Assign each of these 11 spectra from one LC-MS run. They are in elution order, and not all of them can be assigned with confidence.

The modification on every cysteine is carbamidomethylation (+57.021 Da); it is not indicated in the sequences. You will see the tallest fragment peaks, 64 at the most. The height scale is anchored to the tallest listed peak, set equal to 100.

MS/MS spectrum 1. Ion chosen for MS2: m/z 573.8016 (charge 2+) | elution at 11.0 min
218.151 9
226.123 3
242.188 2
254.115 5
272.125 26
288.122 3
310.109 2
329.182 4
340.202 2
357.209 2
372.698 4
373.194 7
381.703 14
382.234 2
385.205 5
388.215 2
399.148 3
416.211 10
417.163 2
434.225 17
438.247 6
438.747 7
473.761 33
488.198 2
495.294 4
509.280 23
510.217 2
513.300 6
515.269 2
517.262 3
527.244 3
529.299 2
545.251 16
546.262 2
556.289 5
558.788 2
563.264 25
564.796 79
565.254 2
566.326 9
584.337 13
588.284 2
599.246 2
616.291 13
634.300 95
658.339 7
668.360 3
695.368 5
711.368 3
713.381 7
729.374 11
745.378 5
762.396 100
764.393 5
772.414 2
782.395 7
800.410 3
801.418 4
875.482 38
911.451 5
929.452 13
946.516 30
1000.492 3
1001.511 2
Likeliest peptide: EAALKAESEAK
Reliability: almost certain, 99%
Alternatives: nothing close
Modified residues: none; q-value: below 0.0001; Residues whose order the peaks leave open: none
Identified fragments: y2 at 218.151 | b3-H2O at 254.115 | b3 at 272.125 | y3-H2O at 329.182 | a4 at 357.209 | y7-H2O++ at 372.698 | y7-NH3++ at 373.194 | y7++ at 381.703 | b4 at 385.205 | y4-H2O at 416.211 | y4 at 434.225 | y8++ at 438.247 | y9++ at 473.761 | b5-H2O at 495.294 | y10++ at 509.280 | b5 at 513.300 | y5-H2O at 545.251 | y5 at 563.264 | prec-H2O++ at 564.796 | b6-H2O at 566.326 | b6 at 584.337 | y6-H2O at 616.291 | y6 at 634.300 | b7-H2O at 695.368 | b7 at 713.381 | y7-NH3 at 745.378 | y7 at 762.396 | a8 at 772.414 | b8-H2O at 782.395 | b8 at 800.410 | y8 at 875.482 | b9-H2O at 911.451 | b9 at 929.452 | y9 at 946.516 | b10 at 1000.492

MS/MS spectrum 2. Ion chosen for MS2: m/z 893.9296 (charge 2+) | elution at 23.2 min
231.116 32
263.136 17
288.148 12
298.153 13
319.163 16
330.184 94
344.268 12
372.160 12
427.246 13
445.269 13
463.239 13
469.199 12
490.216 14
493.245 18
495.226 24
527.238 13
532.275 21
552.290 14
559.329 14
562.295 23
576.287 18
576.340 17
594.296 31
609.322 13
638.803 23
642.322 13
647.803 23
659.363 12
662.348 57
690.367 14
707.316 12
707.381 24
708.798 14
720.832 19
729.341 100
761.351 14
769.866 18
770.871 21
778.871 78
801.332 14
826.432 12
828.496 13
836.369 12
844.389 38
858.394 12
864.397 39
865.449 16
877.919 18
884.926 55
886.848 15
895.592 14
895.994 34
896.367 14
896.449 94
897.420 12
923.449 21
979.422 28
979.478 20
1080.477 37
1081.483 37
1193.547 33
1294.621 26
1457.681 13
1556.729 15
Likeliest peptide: VMVYTLTDSDTNKDGK
Reliability: almost certain, 99%
Alternatives: nothing close
Modified residues: none; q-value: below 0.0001; Source protein: Putative lipoprotein (BB050_02388, A0A1G5JIE0); Residues whose order the peaks leave open: S9-D10, T11-K13, D14-K16
Identified fragments: b2 at 231.116 | internal-VY at 263.136 | y3 at 319.163 | b3 at 330.184 | y9++ at 490.216 | b4 at 493.245 | internal-MVYT at 495.226 | b5-H2O at 576.287 | b5 at 594.296 | y12-H2O++ at 638.803 | y12++ at 647.803 | y6 at 662.348 | b6 at 707.381 | y13-NH3++ at 720.832 | y13++ at 729.341 | y14-H2O++ at 769.866 | y14++ at 778.871 | y15++ at 844.389 | y8 at 864.397 | prec-H2O++ at 884.926 | b8 at 923.449 | y9 at 979.422 | y10 at 1080.477 | y10 isotope at 1081.483 | y11 at 1193.547 | y12 at 1294.621 | y13 at 1457.681 | y14 at 1556.729

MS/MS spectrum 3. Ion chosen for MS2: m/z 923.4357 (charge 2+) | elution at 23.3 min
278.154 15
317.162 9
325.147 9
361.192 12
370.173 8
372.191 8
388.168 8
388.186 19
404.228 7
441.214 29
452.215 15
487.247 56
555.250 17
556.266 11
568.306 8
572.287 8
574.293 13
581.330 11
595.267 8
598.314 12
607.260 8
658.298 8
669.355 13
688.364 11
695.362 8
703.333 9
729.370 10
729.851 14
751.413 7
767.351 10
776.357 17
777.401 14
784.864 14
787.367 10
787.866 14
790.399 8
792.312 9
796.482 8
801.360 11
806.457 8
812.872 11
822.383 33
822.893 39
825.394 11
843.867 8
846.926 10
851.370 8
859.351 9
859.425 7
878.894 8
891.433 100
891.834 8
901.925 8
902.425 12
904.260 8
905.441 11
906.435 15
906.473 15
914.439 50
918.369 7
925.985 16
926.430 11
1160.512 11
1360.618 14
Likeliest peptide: TTANVSLDM(+15.99)DKVNYMK
Reliability: highly likely, 90%
Alternatives: nothing close
Modified residues: oxidation on M9; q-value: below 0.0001; Residues whose order the peaks leave open: A3-N4, L7-V12, M15-K16
Identified fragments: y2 at 278.154 | b4-H2O at 370.173 | b4 at 388.186 | y3 at 441.214 | b5 at 487.247 | y4 at 555.250 | b6-H2O at 556.266 | b6 at 574.293 | b7-H2O at 669.355 | b13++ at 703.333 | y12++ at 729.851 | b14-NH3++ at 776.357 | b14++ at 784.864 | y14++ at 822.383 | prec-CH4SO++ at 891.433 | prec-H2O++ at 914.439

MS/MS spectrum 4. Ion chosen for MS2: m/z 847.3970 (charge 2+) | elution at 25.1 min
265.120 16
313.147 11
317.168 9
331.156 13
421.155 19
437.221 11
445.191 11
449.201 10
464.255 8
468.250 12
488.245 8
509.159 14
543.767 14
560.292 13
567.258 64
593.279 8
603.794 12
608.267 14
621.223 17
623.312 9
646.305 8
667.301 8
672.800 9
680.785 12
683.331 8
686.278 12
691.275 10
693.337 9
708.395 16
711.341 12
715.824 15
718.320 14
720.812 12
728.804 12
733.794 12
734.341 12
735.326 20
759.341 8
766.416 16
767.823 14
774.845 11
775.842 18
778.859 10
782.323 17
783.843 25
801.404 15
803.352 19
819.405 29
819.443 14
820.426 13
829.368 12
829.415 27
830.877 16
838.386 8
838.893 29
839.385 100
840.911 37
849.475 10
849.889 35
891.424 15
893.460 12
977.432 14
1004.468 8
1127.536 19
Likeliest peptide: KSMGYPLNYYDNTK
Reliability: about even, 60%
Alternatives: nothing close
Identified fragments: b8-H2O++ at 437.221 | b5 at 567.258 | b6-H2O at 646.305 | y13-NH3++ at 774.845 | y6 at 803.352 | prec-H2O++ at 838.386 | prec-NH3++ at 838.893 | b8 at 891.424 | y9 at 1127.536

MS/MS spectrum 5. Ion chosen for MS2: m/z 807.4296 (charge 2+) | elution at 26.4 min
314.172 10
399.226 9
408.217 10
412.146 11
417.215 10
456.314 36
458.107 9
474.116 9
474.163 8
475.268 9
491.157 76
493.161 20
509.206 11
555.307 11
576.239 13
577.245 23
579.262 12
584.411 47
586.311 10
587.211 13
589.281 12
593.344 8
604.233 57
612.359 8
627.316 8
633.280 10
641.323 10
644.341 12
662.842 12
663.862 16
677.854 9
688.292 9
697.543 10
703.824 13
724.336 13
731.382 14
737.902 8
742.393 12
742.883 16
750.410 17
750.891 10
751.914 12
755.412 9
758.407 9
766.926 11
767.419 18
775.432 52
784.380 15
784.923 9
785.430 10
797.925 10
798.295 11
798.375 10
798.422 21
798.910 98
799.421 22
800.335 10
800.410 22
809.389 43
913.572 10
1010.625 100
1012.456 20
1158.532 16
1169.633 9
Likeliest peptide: NM(+15.99)NDLPESIKPIVK
Reliability: more likely than not, 65%
Alternatives: NM(+15.99)NDLPESLKPIVK (less likely, 25%)
I/L variants: identical fragment masses.
Identified fragments (top candidate): y4 at 456.314 | b4 at 491.157 | y5 at 584.411 | b5-NH3 at 587.211 | b5 at 604.233 | y13++ at 750.410 | prec-CH4SO++ at 775.432 | prec-H2O++ at 798.422 | prec-NH3++ at 798.910 | y8 at 913.572 | y9 at 1010.625 | b9-H2O at 1012.456 | b10 at 1158.532

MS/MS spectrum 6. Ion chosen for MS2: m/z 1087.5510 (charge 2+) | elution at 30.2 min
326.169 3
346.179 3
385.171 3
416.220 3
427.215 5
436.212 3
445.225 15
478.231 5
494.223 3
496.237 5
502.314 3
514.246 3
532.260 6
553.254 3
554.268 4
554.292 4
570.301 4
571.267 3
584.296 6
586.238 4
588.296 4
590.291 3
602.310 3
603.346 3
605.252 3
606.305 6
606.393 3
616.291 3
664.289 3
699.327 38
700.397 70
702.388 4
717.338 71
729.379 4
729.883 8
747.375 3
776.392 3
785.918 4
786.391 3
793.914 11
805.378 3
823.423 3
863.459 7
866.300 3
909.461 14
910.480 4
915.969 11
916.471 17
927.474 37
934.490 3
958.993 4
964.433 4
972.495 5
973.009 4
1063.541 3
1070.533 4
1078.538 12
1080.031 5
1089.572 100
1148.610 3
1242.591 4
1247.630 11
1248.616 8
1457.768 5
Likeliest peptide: ETLTSGQPLPSEAYPSQLQK
Reliability: almost certain, 99%
Alternatives: nothing close
Modified residues: none; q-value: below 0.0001; Source protein: argininosuccinate synthase (argG, A0AAC9D402); Residues whose order the peaks leave open: E1-T2, G6-Q7, P8-L9, P10-S11, S16-K20
Identified fragments: b3-H2O at 326.169 | internal-PSEA at 385.171 | b4-H2O at 427.215 | b4 at 445.225 | b5-H2O at 514.246 | b5 at 532.260 | internal-PSQLQ at 554.292 | b6-H2O at 571.267 | y5 at 603.346 | b7-H2O at 699.327 | y6 at 700.397 | b7 at 717.338 | y13++ at 729.379 | y7 at 863.459 | b9-H2O at 909.461 | y17++ at 915.969 | y8-H2O at 916.471 | b9 at 927.474 | y8 at 934.490 | y18++ at 972.495 | y9 at 1063.541 | prec-H2O++ at 1078.538 | y11 at 1247.630 | y13 at 1457.768

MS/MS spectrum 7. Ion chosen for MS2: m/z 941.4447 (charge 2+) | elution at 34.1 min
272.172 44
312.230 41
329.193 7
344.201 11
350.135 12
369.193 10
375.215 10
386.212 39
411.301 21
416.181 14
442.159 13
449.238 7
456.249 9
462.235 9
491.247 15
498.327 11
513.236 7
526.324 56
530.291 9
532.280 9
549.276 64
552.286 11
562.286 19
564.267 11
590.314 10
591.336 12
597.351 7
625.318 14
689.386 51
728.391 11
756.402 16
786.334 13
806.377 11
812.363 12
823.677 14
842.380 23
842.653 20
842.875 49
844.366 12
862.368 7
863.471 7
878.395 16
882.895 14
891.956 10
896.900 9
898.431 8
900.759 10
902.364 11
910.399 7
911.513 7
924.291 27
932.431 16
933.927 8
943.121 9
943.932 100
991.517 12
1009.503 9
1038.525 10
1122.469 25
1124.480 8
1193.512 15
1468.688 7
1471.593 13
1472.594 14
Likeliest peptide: VVLVDYADEDDVYNPR
Reliability: almost certain, 99%
Alternatives: nothing close
Modified residues: none; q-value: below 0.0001; Residues whose order the peaks leave open: D8-E9, D10-V12, P15-R16
Identified fragments: y2 at 272.172 | b3 at 312.230 | internal-DYA at 350.135 | y3-NH3 at 369.193 | y3 at 386.212 | b4 at 411.301 | internal-LVDY at 491.247 | a5 at 498.327 | b5 at 526.324 | y4 at 549.276 | b6 at 689.386 | y14++ at 842.380 | y7 at 878.395 | y15-H2O++ at 882.895 | prec-H2O++ at 932.431 | y9 at 1122.469 | y10 at 1193.512 | y12 at 1471.593 | y12 isotope at 1472.594

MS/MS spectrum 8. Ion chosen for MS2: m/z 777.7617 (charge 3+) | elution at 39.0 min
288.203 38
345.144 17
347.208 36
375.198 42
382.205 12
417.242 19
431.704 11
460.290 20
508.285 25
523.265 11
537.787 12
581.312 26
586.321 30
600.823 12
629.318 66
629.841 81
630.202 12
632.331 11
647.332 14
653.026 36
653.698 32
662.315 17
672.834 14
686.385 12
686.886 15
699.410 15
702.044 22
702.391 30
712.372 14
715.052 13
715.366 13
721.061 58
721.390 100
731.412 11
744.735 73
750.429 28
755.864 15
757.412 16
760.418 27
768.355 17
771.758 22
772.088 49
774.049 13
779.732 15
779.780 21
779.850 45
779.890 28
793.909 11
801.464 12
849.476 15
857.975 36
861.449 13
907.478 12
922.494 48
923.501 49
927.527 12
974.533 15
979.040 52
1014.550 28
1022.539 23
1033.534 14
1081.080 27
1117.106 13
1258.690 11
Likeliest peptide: VAGFLENTKIPFSGIKPDEIR
Reliability: almost certain, 99%
Alternatives: nothing close
Modified residues: none; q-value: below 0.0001; Residues whose order the peaks leave open: N7-T8, G14-I15, P17-D18, I20-R21
Identified fragments: y2 at 288.203 | a4 at 347.208 | b4 at 375.198 | y3 at 417.242 | y10++ at 581.312 | y5 at 629.318 | y11++ at 629.841 | y12++ at 686.385 | y12++ isotope at 686.886 | y18+++ at 702.044 | y19+++ at 721.061 | y19+++ isotope at 721.390 | y20+++ at 744.735 | y13++ at 750.429 | y6 at 757.412 | prec-H2O+++ at 771.758 | prec-NH3+++ at 772.088 | y15-NH3++ at 849.476 | y15++ at 857.975 | y16++ at 922.494 | y8 at 927.527 | y17++ at 979.040 | y9 at 1014.550 | b19++ at 1022.539 | y19++ at 1081.080 | y11 at 1258.690

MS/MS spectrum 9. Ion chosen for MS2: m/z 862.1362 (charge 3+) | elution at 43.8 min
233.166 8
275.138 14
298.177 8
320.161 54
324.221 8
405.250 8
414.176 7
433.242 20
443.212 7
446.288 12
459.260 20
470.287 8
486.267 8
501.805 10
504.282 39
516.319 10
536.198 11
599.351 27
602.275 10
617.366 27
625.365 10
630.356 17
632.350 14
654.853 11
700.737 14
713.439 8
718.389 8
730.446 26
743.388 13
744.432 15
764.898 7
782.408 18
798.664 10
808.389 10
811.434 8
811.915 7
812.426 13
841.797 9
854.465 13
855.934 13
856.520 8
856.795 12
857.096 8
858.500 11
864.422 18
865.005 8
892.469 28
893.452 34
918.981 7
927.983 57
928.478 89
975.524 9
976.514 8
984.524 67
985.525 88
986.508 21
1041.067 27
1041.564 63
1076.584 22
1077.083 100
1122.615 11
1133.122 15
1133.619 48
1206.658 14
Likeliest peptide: TAFIALLAYADGEKTYIIAQNGLK
Reliability: highly likely, 90%
Alternatives: nothing close
Modified residues: none; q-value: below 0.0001; Residues whose order the peaks leave open: T1-A2, Y9-Y16, A19-K24
Identified fragments: b3 at 320.161 | a4 at 405.250 | b4 at 433.242 | b5-H2O at 486.267 | b5 at 504.282 | b6-H2O at 599.351 | b6 at 617.366 | y6 at 630.356 | b7 at 730.446 | b16-H2O++ at 855.934 | y8 at 856.520 | y16++ at 892.469 | y17-H2O++ at 918.981 | y17++ at 927.983 | y17++ isotope at 928.478 | y18-H2O++ at 975.524 | y18++ at 984.524 | y19++ at 1041.067 | y19++ isotope at 1041.564 | y20++ at 1076.584 | y21++ at 1133.122 | y22++ at 1206.658

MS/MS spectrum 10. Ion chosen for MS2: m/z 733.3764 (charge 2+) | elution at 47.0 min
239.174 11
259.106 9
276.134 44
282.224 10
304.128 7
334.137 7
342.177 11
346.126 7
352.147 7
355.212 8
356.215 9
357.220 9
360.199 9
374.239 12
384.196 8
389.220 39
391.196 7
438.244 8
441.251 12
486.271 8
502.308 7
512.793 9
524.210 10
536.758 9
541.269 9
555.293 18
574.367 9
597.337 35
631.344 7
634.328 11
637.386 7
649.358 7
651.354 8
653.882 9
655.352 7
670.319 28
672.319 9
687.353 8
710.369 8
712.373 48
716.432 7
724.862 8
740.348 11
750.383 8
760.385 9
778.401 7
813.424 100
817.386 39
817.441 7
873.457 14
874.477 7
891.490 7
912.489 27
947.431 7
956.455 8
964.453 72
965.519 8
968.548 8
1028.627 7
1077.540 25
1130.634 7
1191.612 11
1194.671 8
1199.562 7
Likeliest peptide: FQLLFFDNFFK
Reliability: almost certain, 99%
Alternatives: nothing close
Modified residues: none; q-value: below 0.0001; Residues whose order the peaks leave open: F1-Q2, F9-K11
Identified fragments: b2-NH3 at 259.106 | b2 at 276.134 | b3 at 389.220 | y3 at 441.251 | b4 at 502.308 | internal-FFDN at 524.210 | y4 at 555.293 | y5 at 670.319 | prec-NH3++ at 724.862 | y6 at 817.386 | y7-NH3 at 947.431 | y7 at 964.453 | y8 at 1077.540

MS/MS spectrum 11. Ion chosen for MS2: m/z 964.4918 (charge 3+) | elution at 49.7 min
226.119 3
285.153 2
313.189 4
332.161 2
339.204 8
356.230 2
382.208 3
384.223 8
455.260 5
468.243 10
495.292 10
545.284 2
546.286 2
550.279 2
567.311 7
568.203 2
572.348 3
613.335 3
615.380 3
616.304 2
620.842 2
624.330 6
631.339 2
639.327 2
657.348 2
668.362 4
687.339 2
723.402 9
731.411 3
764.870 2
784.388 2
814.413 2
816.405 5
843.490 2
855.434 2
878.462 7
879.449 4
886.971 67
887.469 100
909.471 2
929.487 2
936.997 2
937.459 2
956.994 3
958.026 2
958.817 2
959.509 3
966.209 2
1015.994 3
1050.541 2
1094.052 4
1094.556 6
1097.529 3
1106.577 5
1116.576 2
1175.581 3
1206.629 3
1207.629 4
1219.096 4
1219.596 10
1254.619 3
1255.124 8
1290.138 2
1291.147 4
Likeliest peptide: AAVAAASYSNYQAIVVLDKNAYFQGEK
Reliability: about even, 60%
Alternatives: nothing close
Identified fragments: b4 at 313.189 | a5 at 356.230 | b5 at 384.223 | b6 at 455.260 | b8-H2O at 687.339 | prec-NH3+++ at 958.817 | b19-H2O++ at 959.509 | y18++ at 1050.541 | y19++ at 1094.052 | y19++ isotope at 1094.556 | y20++ at 1175.581 | y21++ at 1219.096 | y21++ isotope at 1219.596 | y22++ at 1254.619 | y22++ isotope at 1255.124 | y23++ at 1290.138
Apparently also in the isolation window: GVPQIEVTFDIDANGIIK (2+, m/z 965.01): b4 at 382.208 | b5 at 495.292 | y6 at 615.380 | b6 at 624.330 | b7 at 723.402 | y8 at 843.490 | y11 at 1206.629

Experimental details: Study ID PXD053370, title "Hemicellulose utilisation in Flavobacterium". Sampled organism(s): Flavobacterium sp. F52. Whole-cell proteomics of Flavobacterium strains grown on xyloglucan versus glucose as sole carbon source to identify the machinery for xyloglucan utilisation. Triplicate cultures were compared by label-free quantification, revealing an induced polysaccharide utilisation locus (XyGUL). Experimental condition: strain: DSM2064 (UW101); material: whole cells; medium: minimal A medium with glucose. Digest: trypsin. Acquisition instrument: Orbitrap Fusion.